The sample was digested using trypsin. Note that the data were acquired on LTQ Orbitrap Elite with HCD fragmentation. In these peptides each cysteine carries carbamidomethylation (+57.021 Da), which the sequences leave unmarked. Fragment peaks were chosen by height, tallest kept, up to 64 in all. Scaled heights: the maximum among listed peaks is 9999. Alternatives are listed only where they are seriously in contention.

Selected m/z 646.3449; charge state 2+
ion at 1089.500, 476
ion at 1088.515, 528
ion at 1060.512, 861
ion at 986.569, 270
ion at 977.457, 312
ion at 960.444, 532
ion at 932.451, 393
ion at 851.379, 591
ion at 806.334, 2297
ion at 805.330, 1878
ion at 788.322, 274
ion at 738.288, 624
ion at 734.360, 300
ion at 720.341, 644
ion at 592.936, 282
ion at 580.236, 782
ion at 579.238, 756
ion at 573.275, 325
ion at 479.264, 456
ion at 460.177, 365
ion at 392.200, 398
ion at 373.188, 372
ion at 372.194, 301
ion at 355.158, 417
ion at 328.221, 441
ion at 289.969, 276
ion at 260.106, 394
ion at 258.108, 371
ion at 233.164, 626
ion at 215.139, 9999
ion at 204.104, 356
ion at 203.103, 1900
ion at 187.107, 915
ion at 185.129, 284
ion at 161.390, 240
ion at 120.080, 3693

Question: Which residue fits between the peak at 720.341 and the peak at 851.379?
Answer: For a gap of 131.038, the match is methionine (M), with residue mass 131.040.

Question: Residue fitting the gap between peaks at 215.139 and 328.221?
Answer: The gap equals 113.082 and corresponds to leucine or isoleucine (L/I), which has a residue mass of 113.084.

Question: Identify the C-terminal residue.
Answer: V, that is, valine.

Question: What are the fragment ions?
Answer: 215.14 y2, 328.22 y3, 185.13 b2, 573.28 b5, 720.34 b6, 851.38 b7, 1060.51 b9-NH3, 258.11 int(QE), 260.11 int(MQ), 392.20 int(FMI), 120.08 F immonium

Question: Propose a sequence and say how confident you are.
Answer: LAMQEFMILPV [high]

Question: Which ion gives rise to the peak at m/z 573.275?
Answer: Peak m/z 573.275 -> b5: the first 5 residues (LAMQE), charge 1+.

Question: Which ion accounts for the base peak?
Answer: The peak at m/z 215.139 is assigned to y2, which represents the last 2 residues (PV), charge 1+.

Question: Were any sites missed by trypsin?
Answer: None present.